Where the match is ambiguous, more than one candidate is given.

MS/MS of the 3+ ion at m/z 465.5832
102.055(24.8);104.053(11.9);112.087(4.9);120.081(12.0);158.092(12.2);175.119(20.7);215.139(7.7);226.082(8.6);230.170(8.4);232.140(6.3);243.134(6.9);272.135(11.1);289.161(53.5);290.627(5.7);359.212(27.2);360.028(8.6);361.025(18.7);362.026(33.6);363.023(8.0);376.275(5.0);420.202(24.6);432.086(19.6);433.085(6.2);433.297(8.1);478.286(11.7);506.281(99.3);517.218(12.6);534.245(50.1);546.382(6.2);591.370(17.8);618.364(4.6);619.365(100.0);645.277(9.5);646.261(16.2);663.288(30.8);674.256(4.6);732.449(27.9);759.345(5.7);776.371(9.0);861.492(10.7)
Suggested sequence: [TMT6plex]-EFILENMGGR, 0.99
Molecular formula: C58[13C]4H100N15[15N]O18S | Calculated monoisotopic mass: 1393.7227 Da | Precursor mass error: +3.6 ppm | Cleavages seen: 9 of 9 | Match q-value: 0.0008 | Species: Oceanidesulfovibrio marinus | Order taken from the database: none
Marked peaks: 102.055: imm. E, 104.053: imm. M, 112.087: imm. R-NH3, 120.081: imm. F, 158.092: y1-NH3, 175.119: y1, 215.139: internal-LE-CO, 230.170: tag ion, 232.140: y2, 243.134: internal-LE, 272.135: y3-NH3, 289.161: y3, 359.212: b1, 420.202: y4, 478.286: a2, 506.281: b2, 517.218: y5-NH3, 534.245: y5, 591.370: a3, 619.365: b3, 645.277: y6-H2O, 646.261: y6-NH3, 663.288: y6, 732.449: b4, 759.345: y7-NH3, 776.371: y7, 861.492: b5

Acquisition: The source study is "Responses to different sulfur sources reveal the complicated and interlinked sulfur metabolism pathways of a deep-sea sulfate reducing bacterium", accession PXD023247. The material is from Oceanidesulfovibrio marinus. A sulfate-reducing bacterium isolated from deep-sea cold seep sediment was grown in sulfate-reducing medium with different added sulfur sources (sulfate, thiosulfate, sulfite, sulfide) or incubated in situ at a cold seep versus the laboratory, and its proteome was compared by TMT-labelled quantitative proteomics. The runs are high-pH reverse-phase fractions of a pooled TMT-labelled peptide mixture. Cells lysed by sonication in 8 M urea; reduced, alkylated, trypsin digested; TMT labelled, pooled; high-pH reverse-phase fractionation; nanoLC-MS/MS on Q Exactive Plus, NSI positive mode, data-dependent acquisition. Conditions of this sample: run type: fraction series; strain: CS1; material: cells. The digesting enzyme was trypsin. Run on Q Exactive Plus, fragmented with HCD.